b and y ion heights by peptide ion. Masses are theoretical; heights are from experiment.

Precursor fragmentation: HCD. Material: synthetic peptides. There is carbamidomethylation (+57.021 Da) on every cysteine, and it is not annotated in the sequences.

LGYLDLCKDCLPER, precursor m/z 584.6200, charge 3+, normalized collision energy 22
171.113 13 b2+
175.119 1 y1+
201.111 1 y3++
334.176 18 b3+
401.214 17 y3+
447.260 5 b4+
459.229 4 y7++
514.298 4 y4+
539.244 13 y8++
562.287 6 b5+
595.786 17 y9++
619.781 3 b10++
653.300 67 y10++
674.329 3 y5+
675.371 3 b6+
676.323 1 b11++
709.842 62 y11++
789.356 4 y6+
789.371 4 b13++
791.374 56 y12++
819.884 100 y13++
835.402 1 b7+
1238.554 1 b10+

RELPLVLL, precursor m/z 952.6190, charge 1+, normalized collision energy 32
286.151 59 b2+
399.235 73 b3+
554.391 60 y5+
609.372 33 b5+
708.440 50 b6+
821.524 100 b7+

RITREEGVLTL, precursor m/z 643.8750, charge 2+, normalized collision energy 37
132.102 25 y1+
233.150 100 y2+
328.696 22 b5++
371.240 7 b3+
393.217 72 b6++
421.728 43 b7++
471.262 69 b8++
527.341 11 b4+
527.804 87 b9++
565.824 9 y10++
578.328 53 b10++
842.448 6 b7+
916.510 7 y8+
941.516 14 b8+
1017.557 19 y9+
1130.642 28 y10+

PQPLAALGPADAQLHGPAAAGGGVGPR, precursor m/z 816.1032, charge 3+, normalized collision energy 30
175.119 1 y1+
226.119 100 b2+
272.172 1 y2+
323.171 4 b3+
329.193 5 y3+
428.262 1 y4+
436.255 8 b4+
485.283 1 y5+
507.293 8 b5+
542.305 2 y6+
552.289 13 y13++
578.330 12 b6+
599.326 9 y7+
608.831 1 y14++
670.363 9 y8+
672.860 2 y15++
691.414 10 b7+
708.379 18 y16++
741.400 25 y9+
748.435 3 b8+
765.892 5 y17++
812.437 1 y10+
849.937 47 y19++
878.448 98 y20++
909.490 31 y11+
934.990 44 y21++
966.512 68 y12+
970.508 43 y22++
1006.027 42 y23++
1062.569 9 y24++
1102.589 9 b12+
1103.570 36 y13+
1111.095 84 y25++
1216.655 11 y14+
1344.713 4 y15+
1415.750 6 y16+
1530.777 1 y17+
1698.867 3 y19+
1755.889 2 y20+

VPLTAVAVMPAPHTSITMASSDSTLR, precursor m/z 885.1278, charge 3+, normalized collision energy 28
175.119 7 y1+
197.128 29 b2+
310.213 18 b3+
411.260 16 b4+
476.283 14 y4+
482.297 48 b5+
581.366 23 b6+
591.295 3 y11++
591.310 3 y5+
642.860 6 b13++
652.403 32 b7+
678.342 7 y6+
693.384 8 b14++
736.900 4 b15++
751.471 14 b8+
765.374 13 y7+
802.391 50 y15++
836.411 15 y8+
837.909 3 y16++
843.966 3 b17++
882.512 11 b9+
886.436 100 y17++
951.956 52 y18++
967.451 12 y9+
1001.490 31 y19++
1037.009 72 y20++
1068.499 28 y10+
1086.543 45 y21++
1122.062 27 y22++
1172.585 38 y23++
1181.583 8 y11+
1229.127 17 y24++
1268.615 15 y12+
1277.654 5 y25++
1369.663 14 y13+
1506.722 3 y14+
1603.774 9 y15+
1771.864 7 y17+

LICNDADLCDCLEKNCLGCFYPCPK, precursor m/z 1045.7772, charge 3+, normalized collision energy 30
147.113 4 y1+
227.175 30 b2+
244.166 49 y2+
387.206 19 b3+
404.196 13 y3+
501.249 100 y4+
571.262 4 y9++
616.276 5 b5+
664.312 23 y5+
772.346 12 y12++
802.340 3 b7+
811.381 9 y6+
836.868 5 y13++
893.410 2 y14++
915.424 2 b8+
971.411 10 y7+
973.425 13 y15++
1028.433 39 y8+
1030.938 11 y16++
1110.954 25 y17++
1141.517 12 y9+
1167.496 26 y18++
1225.009 23 y19++
1260.528 24 y20++
1301.548 11 y10+
1318.041 19 y21++
1366.568 7 b22++
1375.063 20 y22++
1415.590 18 y11+
1446.583 13 b23++
1455.078 32 y23++
1543.685 8 y12+
1672.728 7 y13+
1945.843 2 y15+

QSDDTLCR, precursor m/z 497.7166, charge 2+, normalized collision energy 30
175.119 55 y1+
216.098 10 b2+
335.150 100 y2+
448.234 82 y3+
549.281 83 y4+
664.308 44 y5+
779.335 52 y6+
866.367 43 y7+

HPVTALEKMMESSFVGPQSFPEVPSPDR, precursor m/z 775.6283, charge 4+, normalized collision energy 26
175.119 8 y1+
235.119 8 b2+
286.145 11 y5++
334.187 2 b3+
387.199 5 y3+
448.727 39 y8++
474.231 2 y4+
504.271 3 b9++
506.272 2 b5+
522.261 6 y9++
571.283 50 y5+
582.285 2 b16+++
614.636 2 b17+++
619.356 4 b6+
634.312 4 b11++
670.352 13 y6+
678.333 8 y12++
686.333 13 b19+++
706.844 3 y13++
721.344 4 b13++
735.355 2 b20+++
748.399 9 b7+
794.879 9 b14++
799.394 6 y7+
844.413 23 b15++
872.923 15 b16++
873.428 18 y16++
896.447 100 y8+
985.479 6 b18++
1028.995 4 b19++
1043.516 6 y9+
1102.529 4 b20++
1130.548 4 y10+